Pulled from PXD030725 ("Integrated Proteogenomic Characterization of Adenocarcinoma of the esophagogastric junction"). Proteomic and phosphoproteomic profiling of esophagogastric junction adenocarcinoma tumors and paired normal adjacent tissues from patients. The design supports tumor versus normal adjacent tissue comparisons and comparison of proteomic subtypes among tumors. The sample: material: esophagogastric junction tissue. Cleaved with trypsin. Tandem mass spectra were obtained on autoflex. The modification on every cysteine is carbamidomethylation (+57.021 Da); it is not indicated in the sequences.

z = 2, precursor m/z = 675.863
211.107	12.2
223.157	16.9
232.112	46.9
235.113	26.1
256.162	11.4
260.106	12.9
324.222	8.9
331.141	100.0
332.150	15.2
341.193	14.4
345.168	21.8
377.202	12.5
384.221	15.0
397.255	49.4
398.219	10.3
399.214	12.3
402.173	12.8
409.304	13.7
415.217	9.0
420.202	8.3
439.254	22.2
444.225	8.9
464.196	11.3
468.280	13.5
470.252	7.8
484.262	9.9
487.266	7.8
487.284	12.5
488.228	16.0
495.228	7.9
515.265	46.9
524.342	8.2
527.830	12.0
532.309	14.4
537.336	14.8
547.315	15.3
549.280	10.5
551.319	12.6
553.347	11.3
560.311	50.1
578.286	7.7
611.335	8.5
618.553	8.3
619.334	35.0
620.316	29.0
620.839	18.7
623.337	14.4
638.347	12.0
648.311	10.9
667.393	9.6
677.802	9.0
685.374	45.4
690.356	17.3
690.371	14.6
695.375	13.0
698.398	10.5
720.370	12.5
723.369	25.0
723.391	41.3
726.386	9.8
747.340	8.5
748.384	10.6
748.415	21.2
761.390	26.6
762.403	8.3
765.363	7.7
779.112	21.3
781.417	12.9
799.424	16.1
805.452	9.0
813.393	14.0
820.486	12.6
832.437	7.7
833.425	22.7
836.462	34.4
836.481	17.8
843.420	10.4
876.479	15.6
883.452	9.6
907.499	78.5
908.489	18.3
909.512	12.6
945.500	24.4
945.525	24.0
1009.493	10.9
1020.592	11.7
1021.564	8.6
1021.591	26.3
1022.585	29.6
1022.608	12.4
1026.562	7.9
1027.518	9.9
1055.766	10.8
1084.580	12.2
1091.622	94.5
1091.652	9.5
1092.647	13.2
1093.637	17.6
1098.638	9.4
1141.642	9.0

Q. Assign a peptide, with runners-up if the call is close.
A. CVALAIYYHIK, high

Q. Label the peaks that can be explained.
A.
mz,ion
232.112,a_2
260.106,b_2
331.141,b_3
397.255,y_3
444.225,b_4
487.266,a_5
515.265,b_5
560.311,y_4
723.391,y_5
836.462,y_6
907.499,y_7
1020.592,y_8
1091.622,y_9

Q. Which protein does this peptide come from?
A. Cyclin-Y (CCNY, Q8ND76), residues 122 to 132.